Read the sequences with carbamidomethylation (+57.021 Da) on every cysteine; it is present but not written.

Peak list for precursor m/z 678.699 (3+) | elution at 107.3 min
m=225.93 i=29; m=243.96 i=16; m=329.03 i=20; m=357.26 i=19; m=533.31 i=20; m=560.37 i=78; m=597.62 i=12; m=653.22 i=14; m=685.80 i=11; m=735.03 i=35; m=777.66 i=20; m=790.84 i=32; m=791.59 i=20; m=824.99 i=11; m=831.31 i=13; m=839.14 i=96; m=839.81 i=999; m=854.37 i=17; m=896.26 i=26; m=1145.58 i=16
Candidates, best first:
1) [+42.0106]-SNLPIYNFIRKLPKCE | 90%
Matched intensity: 76%
From protein: Adenine deaminase (dea2, Q9P6I7)
Protein's organism: Schizosaccharomyces pombe
Precursor neutral mass: 2033.075 Da
Order taken from the database: S1-N2, P4-L12, P13-E16
Peak labels:
839.81: y13²⁺
560.37: y13³⁺
896.26: y14²⁺
533.31: y4
357.26: b3

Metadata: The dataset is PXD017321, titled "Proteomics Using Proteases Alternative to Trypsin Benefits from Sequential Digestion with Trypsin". Sample species: Schizosaccharomyces pombe OY26. Experimental condition: strain: oy26; material: whole cell lysate; extract: in-gel digest with GluC. Digestion: Glu-C. Tandem mass spectra were obtained on LTQ Orbitrap Elite by means of CID fragmentation. Fragment tolerance: 0.5 m/z.